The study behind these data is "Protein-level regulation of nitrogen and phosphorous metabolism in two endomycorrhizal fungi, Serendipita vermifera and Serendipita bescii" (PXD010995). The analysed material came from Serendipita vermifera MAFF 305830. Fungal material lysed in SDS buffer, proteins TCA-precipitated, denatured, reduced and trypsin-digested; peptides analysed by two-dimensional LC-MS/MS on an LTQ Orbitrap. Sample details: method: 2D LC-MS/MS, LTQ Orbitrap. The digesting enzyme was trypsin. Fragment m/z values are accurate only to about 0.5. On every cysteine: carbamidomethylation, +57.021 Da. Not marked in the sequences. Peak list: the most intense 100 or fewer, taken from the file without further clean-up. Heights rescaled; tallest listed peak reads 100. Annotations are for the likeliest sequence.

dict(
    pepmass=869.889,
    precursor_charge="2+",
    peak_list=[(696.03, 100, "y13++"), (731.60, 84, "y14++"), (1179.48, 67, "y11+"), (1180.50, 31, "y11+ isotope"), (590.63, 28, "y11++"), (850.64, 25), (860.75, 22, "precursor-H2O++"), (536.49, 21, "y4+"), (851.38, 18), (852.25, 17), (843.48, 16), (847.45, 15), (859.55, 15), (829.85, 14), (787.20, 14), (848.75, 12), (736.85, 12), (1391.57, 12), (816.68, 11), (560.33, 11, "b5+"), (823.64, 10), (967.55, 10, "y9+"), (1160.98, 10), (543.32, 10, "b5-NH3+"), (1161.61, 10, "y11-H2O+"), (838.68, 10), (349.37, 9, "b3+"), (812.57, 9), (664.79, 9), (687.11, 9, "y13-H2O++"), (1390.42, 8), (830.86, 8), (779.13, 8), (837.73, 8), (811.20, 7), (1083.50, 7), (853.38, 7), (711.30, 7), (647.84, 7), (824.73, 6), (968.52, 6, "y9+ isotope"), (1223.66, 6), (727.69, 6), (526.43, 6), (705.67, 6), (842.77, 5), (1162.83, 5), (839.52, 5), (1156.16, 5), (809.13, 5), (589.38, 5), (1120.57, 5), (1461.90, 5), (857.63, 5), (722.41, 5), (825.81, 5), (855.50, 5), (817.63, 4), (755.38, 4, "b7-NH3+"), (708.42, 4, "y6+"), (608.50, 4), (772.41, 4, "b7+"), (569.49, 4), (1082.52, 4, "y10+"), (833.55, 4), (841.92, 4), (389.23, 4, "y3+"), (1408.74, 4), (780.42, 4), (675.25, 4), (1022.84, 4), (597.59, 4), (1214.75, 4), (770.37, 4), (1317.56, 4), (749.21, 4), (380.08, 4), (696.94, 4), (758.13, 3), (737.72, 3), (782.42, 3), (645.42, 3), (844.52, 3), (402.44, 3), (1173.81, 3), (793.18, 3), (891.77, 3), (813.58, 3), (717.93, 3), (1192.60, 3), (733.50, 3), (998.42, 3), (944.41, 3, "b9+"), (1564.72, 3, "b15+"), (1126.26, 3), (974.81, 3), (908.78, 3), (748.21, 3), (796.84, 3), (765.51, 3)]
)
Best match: YNAPNPN(+0.98)GDSGDFTIR
Estimated probability: 0.98
Modifications: deamidation on N7 | Elemental formula: C74H107N21O28 | Calculated monoisotopic mass: 1737.7594 Da | Protein match: lytic cellulose monooxygenase (C4-dehydrogenating) (M408DRAFT_332772, A0A0C3ATY2) | Species: Serendipita vermifera | Residues the ladder does not order: Y1-N2, P4-N5, G8-D9, G11-D12, T14-I15